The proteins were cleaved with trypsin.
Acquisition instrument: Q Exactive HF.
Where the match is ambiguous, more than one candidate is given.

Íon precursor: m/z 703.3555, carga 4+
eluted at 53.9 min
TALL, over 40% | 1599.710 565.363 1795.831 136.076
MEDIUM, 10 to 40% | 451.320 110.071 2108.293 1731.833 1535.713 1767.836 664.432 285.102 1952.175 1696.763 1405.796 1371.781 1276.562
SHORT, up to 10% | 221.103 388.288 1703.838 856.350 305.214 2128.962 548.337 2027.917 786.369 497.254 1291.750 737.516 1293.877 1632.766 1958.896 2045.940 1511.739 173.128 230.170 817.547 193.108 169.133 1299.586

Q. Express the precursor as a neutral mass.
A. 2809.393 Da, i.e. (m/z − 1.00728) × 4.

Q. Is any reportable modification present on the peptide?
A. Yes, modified as follows: oxidation on M2 and a TMTpro tag on K21.

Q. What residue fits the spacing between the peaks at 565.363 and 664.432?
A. The gap equals 99.069 and corresponds to valine (V), which has a residue mass of 99.068.

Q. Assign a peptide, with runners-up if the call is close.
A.
  HM[+15.9949]LVEDDYTRPPEPVYSTVNK[+304.2071] (prob. 95%)

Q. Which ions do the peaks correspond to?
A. 110.071 (Imm-H); 136.076 (Imm-Y); 221.103 (b_2-CH4SO); 285.102 (b_2); 305.214 (cleaved tag); 451.320 (y_1); 497.254 (b_4); 548.337 (y_2-NH3); 565.363 (y_2); 664.432 (y_3); 856.350 (b_7); 1276.562 (b_10); 1535.713 (b_13-CH4SO); 1599.710 (b_13); 1632.766 (b_14-CH4SO); 1696.763 (b_14); 1731.833 (b_15-CH4SO); 1767.836 (a_15); 1795.831 (b_15); 1958.896 (b_16); 2027.917 (b_17-H2O); 2045.940 (b_17); 2128.962 (b_18-H2O)